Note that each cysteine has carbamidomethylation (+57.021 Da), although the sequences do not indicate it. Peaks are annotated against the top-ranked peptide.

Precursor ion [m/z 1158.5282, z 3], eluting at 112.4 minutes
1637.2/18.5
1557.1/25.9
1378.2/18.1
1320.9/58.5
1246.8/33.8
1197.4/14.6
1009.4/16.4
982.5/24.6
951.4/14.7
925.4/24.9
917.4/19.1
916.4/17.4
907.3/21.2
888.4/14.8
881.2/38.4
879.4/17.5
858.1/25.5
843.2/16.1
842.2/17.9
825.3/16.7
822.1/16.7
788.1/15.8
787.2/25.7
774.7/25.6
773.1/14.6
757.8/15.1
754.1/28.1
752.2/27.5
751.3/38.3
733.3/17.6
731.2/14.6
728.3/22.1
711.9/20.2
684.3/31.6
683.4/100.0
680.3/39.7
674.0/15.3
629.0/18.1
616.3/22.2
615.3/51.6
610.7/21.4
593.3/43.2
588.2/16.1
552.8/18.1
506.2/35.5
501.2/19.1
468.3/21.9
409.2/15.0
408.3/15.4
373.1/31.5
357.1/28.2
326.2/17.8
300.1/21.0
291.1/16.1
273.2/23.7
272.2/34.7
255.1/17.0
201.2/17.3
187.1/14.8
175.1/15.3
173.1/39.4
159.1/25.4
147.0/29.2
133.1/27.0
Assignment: unassigned

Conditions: In terms of species, the sample is from Mus musculus. Digestion of the proteins employed trypsin. How were the spectra acquired? On Orbitrap Fusion Lumos, using HCD. Fragments were measured at unit resolution, so match them within 0.5 m/z.